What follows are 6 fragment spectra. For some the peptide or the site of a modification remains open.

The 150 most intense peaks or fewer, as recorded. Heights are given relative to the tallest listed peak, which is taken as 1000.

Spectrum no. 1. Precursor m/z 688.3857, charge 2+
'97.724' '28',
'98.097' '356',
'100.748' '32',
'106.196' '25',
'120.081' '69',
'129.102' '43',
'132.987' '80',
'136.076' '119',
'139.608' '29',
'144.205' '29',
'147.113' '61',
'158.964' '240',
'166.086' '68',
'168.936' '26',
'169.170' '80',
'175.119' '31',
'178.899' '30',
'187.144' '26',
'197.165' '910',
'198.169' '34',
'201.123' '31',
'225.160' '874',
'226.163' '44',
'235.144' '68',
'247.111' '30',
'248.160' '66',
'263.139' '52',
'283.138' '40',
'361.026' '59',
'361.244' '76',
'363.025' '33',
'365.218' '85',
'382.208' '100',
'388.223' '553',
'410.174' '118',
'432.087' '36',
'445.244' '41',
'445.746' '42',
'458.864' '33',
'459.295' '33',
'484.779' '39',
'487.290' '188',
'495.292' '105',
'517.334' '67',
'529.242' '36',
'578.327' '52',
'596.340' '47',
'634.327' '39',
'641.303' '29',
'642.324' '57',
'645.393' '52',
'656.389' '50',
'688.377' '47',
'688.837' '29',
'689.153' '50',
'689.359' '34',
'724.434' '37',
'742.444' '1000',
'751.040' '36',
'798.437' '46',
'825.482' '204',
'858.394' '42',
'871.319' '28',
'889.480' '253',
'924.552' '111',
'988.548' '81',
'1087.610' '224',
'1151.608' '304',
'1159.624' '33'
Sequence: (+26.02)-VVYVM(+15.99)PGAGVITK (confidence 85%); or other (confidence 15%)
Modifications: an acetaldehyde adduct on the N-terminus and oxidation on M5
Observed mass: 1374.757 Da
Annotated peaks: 98.10: a1 | 129.10: y1-H2O | 136.08: Imm-Y | 147.11: y1 | 197.17: a2 | 198.17: a2 iso1 | 225.16: b2 | 226.16: b2 iso1 | 235.14: int. VY-CO | 247.11: int. VM(+15.99) | 248.16: y2 | 263.14: int. VY | 283.14: int. PGAG | 361.24: y3 | 382.21: int. PGAGV | 388.22: b3 | 410.17: int. YVM(+15.99) | 445.24: y9(2+) | 445.75: y9(2+) iso1 | 459.30: a4 | 487.29: b4 | 495.29: int. PGAGVI | 517.33: y5 | 634.33: b5 | 645.39: y7 | 656.39: precursor-CH4SO(2+) | 724.43: y8-H2O | 742.44: y8 | 825.48: y9-CH4SO | 889.48: y9 | 924.55: y10-CH4SO | 988.55: y10 | 1087.61: y11-CH4SO | 1151.61: y11

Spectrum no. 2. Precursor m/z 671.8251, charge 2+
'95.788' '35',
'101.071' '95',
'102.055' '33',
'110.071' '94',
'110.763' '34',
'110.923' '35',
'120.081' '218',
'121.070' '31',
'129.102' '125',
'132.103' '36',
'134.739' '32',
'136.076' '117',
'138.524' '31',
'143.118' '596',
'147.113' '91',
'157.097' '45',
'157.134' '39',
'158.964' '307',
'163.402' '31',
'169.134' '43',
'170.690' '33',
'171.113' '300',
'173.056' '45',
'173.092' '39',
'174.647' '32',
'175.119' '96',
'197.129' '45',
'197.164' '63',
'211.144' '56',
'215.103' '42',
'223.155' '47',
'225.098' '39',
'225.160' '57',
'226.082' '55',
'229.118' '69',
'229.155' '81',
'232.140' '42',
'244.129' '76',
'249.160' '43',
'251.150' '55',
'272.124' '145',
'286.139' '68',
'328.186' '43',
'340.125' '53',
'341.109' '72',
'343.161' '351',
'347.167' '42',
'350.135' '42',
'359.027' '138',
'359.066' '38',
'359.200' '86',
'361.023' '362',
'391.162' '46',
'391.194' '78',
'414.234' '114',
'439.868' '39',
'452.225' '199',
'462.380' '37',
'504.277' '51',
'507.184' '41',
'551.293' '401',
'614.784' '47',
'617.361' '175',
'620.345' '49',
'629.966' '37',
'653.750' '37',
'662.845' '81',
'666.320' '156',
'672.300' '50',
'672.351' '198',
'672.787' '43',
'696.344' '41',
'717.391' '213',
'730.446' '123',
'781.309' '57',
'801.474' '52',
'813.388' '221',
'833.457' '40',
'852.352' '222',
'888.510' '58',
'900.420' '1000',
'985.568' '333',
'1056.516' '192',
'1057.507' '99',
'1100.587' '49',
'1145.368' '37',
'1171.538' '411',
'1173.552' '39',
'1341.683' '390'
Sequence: AVDGVSFDVGYGR picked at isotope +1 (confidence 99%)
Modifications: none
Observed mass: 1341.636 Da (M+1 peak)
Annotated peaks: 120.08: Imm-F | 129.10: int. GV-CO | 136.08: Imm-Y | 143.12: a2 | 157.10: int. GV | 171.11: b2 | 173.06: int. DG | 175.12: y1 | 215.10: int. VD | 232.14: y2 | 244.13: int. GVS | 272.12: int. VDG | 286.14: b3 | 343.16: b4 | 350.14: int. SFD | 391.19: int. GVSF | 452.23: y4 | 551.29: y5 | 666.32: y6 | 813.39: y7 | 900.42: y8 | 1056.52: y10 | 1171.54: y11

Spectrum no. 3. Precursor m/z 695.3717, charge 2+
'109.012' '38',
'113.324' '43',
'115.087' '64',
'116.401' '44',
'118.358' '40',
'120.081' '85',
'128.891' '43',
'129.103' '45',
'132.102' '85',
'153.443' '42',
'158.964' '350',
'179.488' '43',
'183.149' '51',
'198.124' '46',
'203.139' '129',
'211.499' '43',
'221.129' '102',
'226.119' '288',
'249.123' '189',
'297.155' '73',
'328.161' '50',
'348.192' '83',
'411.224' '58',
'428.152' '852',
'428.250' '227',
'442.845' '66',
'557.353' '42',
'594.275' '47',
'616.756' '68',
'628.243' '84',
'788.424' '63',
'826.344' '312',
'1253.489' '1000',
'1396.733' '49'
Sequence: TFVVNNISSPQAL (confidence 99%)
Modifications: none
Observed mass: 1388.729 Da
Annotated peaks: 120.08: Imm-F | 132.10: y1 | 203.14: y2 | 221.13: a2 | 249.12: b2 | 297.16: int. PQA | 328.16: int. VNN | 348.19: b3 | 411.22: y4-NH3 | 428.25: y4 | 788.42: b7

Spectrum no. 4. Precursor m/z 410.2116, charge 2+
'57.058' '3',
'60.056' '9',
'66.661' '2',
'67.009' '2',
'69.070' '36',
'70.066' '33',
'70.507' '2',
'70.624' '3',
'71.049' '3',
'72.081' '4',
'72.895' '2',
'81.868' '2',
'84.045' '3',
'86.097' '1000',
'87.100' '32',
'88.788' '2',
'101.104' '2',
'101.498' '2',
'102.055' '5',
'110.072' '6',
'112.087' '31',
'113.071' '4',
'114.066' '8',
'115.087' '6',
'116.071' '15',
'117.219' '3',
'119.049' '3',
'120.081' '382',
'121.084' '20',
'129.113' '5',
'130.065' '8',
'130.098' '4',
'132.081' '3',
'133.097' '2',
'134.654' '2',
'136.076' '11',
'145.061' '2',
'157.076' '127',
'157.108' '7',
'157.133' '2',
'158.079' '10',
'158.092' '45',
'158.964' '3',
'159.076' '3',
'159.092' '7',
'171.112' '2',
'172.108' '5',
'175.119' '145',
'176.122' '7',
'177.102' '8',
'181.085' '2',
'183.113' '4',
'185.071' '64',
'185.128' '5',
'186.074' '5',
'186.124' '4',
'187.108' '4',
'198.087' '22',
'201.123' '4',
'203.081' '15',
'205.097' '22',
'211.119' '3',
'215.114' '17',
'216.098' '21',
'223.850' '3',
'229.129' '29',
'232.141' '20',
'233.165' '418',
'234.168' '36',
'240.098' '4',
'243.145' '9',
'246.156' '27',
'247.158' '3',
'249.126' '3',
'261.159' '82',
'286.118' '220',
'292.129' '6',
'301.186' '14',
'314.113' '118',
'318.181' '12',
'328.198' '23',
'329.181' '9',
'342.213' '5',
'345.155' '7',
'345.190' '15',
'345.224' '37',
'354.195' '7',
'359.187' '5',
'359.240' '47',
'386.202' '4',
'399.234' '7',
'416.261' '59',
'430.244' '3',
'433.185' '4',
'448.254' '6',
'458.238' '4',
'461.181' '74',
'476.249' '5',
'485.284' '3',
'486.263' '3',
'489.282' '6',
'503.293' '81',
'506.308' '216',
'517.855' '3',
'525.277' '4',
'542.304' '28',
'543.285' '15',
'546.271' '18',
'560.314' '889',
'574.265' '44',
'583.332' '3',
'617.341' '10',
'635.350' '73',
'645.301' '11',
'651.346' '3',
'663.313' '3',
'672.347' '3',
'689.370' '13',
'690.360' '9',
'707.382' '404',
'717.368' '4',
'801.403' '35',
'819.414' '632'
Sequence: TGGNMLAR (confidence 55%); or other (confidence 45%)
Observed mass: 818.409 Da
Annotated peaks: 86.10: Imm-L/I | 87.10: Imm-L/I iso1 | 112.09: Imm-R-NH3 | 129.11: Imm-R | 157.11: y1-H2O | 158.09: y1-NH3 | 159.08: b2 | 175.12: y1 | 176.12: y1 iso1 | 198.09: b3-H2O | 216.10: b3 | 229.13: y2-NH3 | 246.16: y2 | 247.16: y2 iso1 | 342.21: y3-NH3 | 359.24: y3 | 433.19: a5 | 461.18: b5 | 546.27: a6 | 574.27: b6 | 645.30: b7 | 819.41: precursor

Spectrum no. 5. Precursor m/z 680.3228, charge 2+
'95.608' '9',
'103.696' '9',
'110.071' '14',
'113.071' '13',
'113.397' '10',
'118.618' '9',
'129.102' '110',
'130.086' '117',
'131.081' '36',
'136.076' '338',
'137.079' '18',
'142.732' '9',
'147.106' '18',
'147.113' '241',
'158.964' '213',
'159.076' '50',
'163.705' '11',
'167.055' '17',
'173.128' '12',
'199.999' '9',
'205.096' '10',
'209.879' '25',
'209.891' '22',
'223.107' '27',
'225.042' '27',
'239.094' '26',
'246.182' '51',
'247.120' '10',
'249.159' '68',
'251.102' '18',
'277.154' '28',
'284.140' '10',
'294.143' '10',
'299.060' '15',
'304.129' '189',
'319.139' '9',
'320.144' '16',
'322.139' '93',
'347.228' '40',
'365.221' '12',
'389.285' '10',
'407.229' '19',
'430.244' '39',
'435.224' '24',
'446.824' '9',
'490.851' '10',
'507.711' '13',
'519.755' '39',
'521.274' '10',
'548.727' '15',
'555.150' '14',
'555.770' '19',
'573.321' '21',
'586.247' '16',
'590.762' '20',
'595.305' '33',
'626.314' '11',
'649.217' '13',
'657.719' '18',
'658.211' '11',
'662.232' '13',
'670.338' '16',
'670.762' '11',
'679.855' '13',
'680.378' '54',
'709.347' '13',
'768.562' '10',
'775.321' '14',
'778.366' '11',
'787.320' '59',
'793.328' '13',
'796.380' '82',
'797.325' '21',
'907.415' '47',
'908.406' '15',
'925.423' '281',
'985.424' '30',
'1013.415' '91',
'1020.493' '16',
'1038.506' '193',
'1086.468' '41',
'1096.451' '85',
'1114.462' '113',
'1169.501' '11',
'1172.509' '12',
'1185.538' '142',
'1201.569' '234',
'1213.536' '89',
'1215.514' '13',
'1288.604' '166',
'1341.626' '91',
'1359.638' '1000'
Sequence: ASYIESNPETVK + a sodium ion in place of a proton (+21.982 Da) (site open) (confidence 90%)
Observed mass: 1358.631 Da
Annotated peaks: 129.10: y1-H2O | 130.09: y1-NH3 | 131.08: a2 | 136.08: Imm-Y | 137.08: Imm-Y iso1 | 147.11: y1 | 159.08: b2 | 223.11: int. SY-CO | 246.18: y2 | 249.16: int. YI-CO | 251.10: int. SY | 277.15: int. YI | 294.14: a3 | 304.13: b3-H2O | 322.14: b3 | 347.23: y3 | 407.23: a4 | 435.22: b4 | 519.76: y9(2+) | 595.31: y5 | 709.35: y6 | 778.37: y7-H2O | 796.38: y7 | 907.42: y8-H2O | 925.42: y8 | 985.42: a9 | 1013.42: b9 | 1020.49: y9-H2O | 1038.51: y9 | 1086.47: a10 | 1096.45: b10-H2O | 1114.46: b10 | 1185.54: a11 | 1201.57: y10 | 1213.54: b11 | 1288.60: y11 | 1359.64: precursor

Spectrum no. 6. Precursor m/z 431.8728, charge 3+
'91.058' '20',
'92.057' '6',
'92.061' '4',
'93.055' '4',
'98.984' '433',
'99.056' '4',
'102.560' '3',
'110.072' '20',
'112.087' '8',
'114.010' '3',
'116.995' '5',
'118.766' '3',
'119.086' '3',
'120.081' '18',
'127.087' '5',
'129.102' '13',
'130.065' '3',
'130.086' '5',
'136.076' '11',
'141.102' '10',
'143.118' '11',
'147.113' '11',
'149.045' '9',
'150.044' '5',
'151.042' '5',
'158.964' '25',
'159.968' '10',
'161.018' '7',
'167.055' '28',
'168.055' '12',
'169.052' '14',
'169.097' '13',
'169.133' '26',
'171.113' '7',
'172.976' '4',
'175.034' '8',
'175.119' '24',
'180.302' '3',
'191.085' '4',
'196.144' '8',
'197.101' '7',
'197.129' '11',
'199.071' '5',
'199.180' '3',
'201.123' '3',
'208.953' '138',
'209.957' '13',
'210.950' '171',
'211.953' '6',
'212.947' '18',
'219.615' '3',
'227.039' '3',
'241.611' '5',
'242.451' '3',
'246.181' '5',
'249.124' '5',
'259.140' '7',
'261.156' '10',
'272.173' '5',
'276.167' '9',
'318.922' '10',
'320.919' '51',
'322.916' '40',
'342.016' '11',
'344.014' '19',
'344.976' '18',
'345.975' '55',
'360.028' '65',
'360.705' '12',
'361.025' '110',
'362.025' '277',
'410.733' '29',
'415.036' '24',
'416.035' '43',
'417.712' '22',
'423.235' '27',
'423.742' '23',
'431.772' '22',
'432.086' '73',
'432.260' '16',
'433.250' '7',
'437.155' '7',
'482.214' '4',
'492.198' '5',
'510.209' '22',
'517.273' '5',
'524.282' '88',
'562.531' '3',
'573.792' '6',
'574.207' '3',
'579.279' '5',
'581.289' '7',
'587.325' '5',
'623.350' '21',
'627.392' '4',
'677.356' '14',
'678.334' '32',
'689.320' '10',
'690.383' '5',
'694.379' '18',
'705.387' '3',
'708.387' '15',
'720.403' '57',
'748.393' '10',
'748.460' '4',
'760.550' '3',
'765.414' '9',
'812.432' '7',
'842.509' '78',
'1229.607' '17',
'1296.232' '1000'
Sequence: M(+15.99)AW(+31.99)HPVTFTR (confidence 40%); or other (confidence 60%)
Observed mass: 1292.597 Da
Annotated peaks: 110.07: Imm-H | 112.09: Imm-R-NH3 | 120.08: Imm-F | 175.12: y1 | 191.09: a2 | 259.14: y2-NH3 | 276.17: y2 | 360.71: y6(2+) | 423.24: y3 | 510.21: b4-CH4SO | 524.28: y4 | 573.79: y9(2+) | 574.21: b4 | 623.35: y5 | 720.40: y6

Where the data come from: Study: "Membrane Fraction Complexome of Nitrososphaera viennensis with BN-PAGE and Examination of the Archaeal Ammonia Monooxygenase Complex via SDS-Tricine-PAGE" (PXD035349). Derived from Nitrososphaera viennensis EN76. The study characterises the membrane protein complexes of the ammonia-oxidizing archaeon Nitrososphaera viennensis to determine the subunit composition of the ammonia monooxygenase (AMO) complex. Membrane proteins from bioreactor-grown cells were separated by blue native PAGE, and gel bands were analysed by proteomics. The main AMO band was further resolved by SDS-Tricine-PAGE, and an AmoC band was digested with trypsin, chymotrypsin or GluC to distinguish AmoC homologs. The protein sample was treated with trypsin for digestion. Run on Q Exactive HF. These are deconvoluted peaks, so an ion of higher charge, the precursor included, can appear at its 1+ m/z.